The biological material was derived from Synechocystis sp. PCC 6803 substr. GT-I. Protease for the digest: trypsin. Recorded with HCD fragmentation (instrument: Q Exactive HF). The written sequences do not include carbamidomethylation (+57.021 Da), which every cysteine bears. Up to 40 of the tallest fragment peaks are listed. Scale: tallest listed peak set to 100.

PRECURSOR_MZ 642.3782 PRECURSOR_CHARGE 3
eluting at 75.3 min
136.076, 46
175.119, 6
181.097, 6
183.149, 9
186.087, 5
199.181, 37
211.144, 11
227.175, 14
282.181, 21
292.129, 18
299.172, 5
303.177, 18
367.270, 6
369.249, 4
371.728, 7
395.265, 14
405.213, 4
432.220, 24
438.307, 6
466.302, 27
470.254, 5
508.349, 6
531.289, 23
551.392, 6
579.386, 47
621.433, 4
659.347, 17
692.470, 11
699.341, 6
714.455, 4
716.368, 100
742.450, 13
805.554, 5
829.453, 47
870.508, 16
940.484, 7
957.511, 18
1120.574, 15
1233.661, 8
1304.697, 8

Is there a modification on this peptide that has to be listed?
Modifications to report: none.

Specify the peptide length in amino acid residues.
The peptide has 18 residues.

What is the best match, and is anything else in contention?
LLPLALALYQLGQVEGAR [firm]

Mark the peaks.
716.368	y7
579.386	int(PLALAL)
829.453	y8
136.076	immonium Y
199.181	a2
466.302	int(PLALA)
432.220	y4
531.289	y5
282.181	int(PLA)
957.511	y9
292.129	int(YQ)
303.177	y3
659.347	y6
1120.574	y10
395.265	int(LPLA)
227.175	b2
692.470	b7
211.144	int(LP)
183.149	int(LP-CO)
1233.661	y11
1304.697	y12
940.484	y9-NH3
699.341	y7-NH3
508.349	b5
175.119	y1
805.554	b8
470.254	y9-H2O 2+
186.087	int(GQ)
299.172	int(QLG)
621.433	b6
369.249	int(LALA)
405.213	int(LYQ)

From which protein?
Slr0038 protein (slr0038, Q55457), residues 32 to 49.